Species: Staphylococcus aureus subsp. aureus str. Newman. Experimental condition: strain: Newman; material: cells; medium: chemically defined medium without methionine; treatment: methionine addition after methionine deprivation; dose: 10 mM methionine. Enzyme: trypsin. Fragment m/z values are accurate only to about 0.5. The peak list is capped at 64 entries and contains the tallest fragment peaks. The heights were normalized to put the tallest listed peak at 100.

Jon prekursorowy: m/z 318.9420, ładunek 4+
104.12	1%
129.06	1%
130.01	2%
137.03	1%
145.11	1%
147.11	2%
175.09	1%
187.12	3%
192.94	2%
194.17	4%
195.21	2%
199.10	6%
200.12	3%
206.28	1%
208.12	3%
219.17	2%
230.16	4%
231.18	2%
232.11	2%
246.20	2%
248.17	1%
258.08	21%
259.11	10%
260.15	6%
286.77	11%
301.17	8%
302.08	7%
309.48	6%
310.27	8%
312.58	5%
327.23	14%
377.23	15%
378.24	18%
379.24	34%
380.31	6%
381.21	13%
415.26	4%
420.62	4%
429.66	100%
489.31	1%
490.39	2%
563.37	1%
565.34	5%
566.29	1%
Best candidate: no confident match